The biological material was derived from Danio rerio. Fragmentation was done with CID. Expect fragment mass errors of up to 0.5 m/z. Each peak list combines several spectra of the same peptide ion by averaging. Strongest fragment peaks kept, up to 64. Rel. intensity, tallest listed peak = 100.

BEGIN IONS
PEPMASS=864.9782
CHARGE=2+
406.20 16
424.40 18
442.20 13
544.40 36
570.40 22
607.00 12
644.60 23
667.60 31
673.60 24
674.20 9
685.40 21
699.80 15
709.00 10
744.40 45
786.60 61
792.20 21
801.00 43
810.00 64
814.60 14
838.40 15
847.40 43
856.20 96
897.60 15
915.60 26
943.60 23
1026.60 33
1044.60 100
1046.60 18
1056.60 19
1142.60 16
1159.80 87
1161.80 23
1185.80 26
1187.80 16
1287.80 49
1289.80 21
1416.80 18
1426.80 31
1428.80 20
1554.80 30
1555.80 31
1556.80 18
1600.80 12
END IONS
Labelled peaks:
y4: 544.40
y5: 673.60
y6: 786.60
y7: 915.60
y8: 1044.60
y9: 1159.80
y10: 1287.80
y10++: 644.60
y11: 1416.80
y11++: 709.00
y12++: 744.40
y13: 1600.80
y13++: 801.00
b4: 442.20
b5: 570.40
b6: 685.40
b7: 814.60
b8: 943.60
b9: 1056.60
b10: 1185.80
b12: 1426.80
b13: 1554.80
y7-H2O: 897.60
y9-NH3: 1142.60
y13-H2O++: 792.20
b4-H2O: 424.40
precursor-H2O++: 856.20
b13 iso1: 1555.80
Assignment: KLAEKDEEIEQIKR (99%)
Modifications: none
Monoisotopic mass: 1727.9418 Da
Intensity explained: 73%
Bond coverage: 12 of 13
Order not fixed by the main ion series: Q11-I12